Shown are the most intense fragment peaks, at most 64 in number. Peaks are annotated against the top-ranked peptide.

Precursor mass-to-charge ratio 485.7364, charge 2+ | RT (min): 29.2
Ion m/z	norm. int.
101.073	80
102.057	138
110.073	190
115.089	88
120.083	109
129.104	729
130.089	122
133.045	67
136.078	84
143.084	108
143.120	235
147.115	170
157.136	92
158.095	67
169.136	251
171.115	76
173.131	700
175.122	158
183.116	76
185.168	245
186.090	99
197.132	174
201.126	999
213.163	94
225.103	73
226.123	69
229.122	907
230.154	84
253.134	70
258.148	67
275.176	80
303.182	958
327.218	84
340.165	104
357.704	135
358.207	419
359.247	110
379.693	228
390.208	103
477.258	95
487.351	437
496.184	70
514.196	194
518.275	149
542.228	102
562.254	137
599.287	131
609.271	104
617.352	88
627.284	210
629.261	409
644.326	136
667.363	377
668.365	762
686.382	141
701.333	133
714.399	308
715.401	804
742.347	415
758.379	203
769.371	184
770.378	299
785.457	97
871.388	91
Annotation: y2 = 253.134 | y3 = 340.165 | y5 = 542.228 | y6 = 629.261 | y7 = 742.347 | y8 = 871.388 | b2 = 229.122 | a2 = 201.126 | immonium E = 102.057 | immonium H = 110.073
Leading candidate: VEISSDSHP
Chance of being right: 0.99
Modified residues: none
Precursor error: +18.4 ppm
Intensity explained: 23%
Backbone bonds with an ion: 6 of 8
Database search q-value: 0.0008
Protein: Large ribosomal subunit protein bL31B (rpmE2, A0A1D2LJ72)
Peptide ends: one end was not made by the enzyme
Order not fixed by the main ion series: S5-D6, H8-P9

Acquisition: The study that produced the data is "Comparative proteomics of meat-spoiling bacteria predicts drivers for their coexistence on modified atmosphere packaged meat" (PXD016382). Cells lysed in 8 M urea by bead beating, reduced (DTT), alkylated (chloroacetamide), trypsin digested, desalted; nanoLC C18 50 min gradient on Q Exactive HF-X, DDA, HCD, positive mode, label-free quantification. Experimental condition: material: bacterial cells; medium: meat simulation medium; time: exponential growth phase. The digest was prepared with trypsin. Instrument used: Q Exactive HF-X. Fragmentation used: HCD.